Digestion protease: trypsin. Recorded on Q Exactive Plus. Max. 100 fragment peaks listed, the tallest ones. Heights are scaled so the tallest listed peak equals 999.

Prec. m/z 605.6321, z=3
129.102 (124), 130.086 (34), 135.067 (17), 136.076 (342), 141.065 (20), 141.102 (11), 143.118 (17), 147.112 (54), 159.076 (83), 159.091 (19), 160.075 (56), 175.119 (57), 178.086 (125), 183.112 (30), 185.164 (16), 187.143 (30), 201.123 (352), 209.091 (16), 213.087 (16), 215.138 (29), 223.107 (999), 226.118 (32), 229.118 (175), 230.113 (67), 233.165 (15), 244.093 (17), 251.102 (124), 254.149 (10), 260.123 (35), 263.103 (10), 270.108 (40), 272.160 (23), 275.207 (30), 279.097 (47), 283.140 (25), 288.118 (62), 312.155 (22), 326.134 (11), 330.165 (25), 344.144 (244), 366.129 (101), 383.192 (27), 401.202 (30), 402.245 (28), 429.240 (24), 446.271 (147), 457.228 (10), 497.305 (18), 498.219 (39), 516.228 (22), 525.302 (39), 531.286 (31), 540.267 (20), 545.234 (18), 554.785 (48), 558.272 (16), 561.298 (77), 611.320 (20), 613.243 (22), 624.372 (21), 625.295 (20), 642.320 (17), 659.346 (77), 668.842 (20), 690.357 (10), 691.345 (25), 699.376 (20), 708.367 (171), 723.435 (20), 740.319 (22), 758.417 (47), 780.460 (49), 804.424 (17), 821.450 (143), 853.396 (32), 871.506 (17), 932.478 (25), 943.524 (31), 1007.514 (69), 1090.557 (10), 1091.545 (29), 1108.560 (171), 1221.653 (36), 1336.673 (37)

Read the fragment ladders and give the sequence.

For the precursor at m/z 605.6321 in charge state 3+, the neutral mass is 1813.874 Da.

y series, C-terminal residue first, counted from water plus a proton (19.018):
y1 147.112: +128.094 = K
y2 275.207: +128.095 = K
y4 446.271: +171.064 = possibly G + N (order not shown)
y5 561.298: +115.027 = D
y6 708.367: +147.069 = F
y7 821.450: +113.083 = L/I
y8 1007.514: +186.064 = E(+57.02)
y9 1108.560: +101.046 = T
y10 1221.653: +113.093 = L/I
y11 1336.673: +115.020 = D
From the last y ion up to MH+: 478.21 = an unread stretch

b series from the N-terminal end, starting value H+ (1.007):
b2 251.102: +250.095 = possibly S + Y (order not shown)
b3 366.129: +115.027 = D

From b 366.129, y 1336.673 and the neutral mass: 113.09 = L/I

What the steps support is [250.095 Da]DLDLTE[+57.0215]LFD[171.064 Da]KK; they leave the rest open. L stands for leucine or isoleucine, which have the same mass.

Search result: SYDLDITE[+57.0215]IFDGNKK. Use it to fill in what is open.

250.095: SY, 250.095 by calculation
171.064: GN, 171.064 by calculation
The peptide's calculated mass is 1813.873 Da.

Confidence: fairly high, 90%
Peak identities: {"y1-H2O": 129.102, "y1-NH3": 130.086, "Y immonium": 136.076, "y1": 147.112, "IT-CO internal": 187.143, "DL-CO internal": 201.123, "IT internal": 215.138, "a2": 223.107, "DL internal": 229.118, "b2": 251.102, "TE[+57.0215]-CO internal": 260.123, "FD internal": 263.103, "TE[+57.0215]-H2O internal": 270.108, "y2": 275.207, "YD internal": 279.097, "TE[+57.0215] internal": 288.118, "DIT-H2O internal": 312.155, "DIT internal": 330.165, "DLD internal": 344.144, "b3": 366.129, "ITE[+57.0215]-H2O internal": 383.192, "ITE[+57.0215] internal": 401.202, "y4-NH3": 429.240, "y4": 446.271, "DLDI internal": 457.228, "DITE[+57.0215] internal": 516.228, "y9++": 554.785, "y5": 561.298, "y11++": 668.842, "y6-H2O": 690.357, "y6-NH3": 691.345, "y6": 708.367, "y7-NH3": 804.424, "y7": 821.450, "y8": 1007.514, "y9-H2O": 1090.557, "y9-NH3": 1091.545, "y9": 1108.560, "y10": 1221.653, "y11": 1336.673}